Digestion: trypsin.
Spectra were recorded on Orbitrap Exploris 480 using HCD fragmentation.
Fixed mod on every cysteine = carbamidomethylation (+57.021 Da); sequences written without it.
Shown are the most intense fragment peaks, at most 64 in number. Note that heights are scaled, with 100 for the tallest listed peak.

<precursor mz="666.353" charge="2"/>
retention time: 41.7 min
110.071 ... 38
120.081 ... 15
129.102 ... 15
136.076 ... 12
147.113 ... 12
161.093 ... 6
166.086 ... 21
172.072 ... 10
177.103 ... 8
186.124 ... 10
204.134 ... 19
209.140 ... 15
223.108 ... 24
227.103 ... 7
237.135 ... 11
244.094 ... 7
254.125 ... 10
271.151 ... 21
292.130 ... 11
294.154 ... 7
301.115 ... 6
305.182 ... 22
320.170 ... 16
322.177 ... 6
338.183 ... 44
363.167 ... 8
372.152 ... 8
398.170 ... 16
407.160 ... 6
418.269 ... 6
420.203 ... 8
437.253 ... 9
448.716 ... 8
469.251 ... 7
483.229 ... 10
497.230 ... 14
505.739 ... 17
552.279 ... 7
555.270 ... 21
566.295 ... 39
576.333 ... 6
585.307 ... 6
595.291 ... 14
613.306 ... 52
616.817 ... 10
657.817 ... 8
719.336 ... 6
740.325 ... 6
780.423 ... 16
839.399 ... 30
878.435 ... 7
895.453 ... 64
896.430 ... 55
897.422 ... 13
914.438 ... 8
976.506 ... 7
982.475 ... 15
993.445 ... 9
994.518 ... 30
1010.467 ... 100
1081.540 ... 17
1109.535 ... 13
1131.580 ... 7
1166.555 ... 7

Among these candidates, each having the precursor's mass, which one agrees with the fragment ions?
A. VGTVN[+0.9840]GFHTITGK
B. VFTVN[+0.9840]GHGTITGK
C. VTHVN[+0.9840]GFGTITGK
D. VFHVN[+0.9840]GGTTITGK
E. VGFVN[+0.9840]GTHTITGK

C, peptide VTHVN[+0.9840]GFGTITGK.

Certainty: very strong, 99%
Fragment annotation:
147.11	y1
204.13	y2
305.18	y3
418.27	y4
576.33	y6
780.42	y8
895.45	y9
994.52	y10
1131.58	y11
566.30	y11++
616.82	y12++
338.18	b3
437.25	b4
552.28	b5
914.44	b9
129.10	y1-H2O
186.12	y2-H2O
878.44	y9-NH3
976.51	y10-H2O
320.17	b3-H2O
896.43	b9-H2O
448.72	b9-H2O++
209.14	internal HV-CO
237.14	internal HV
363.17	internal GFGT
110.07	immonium H
120.08	immonium F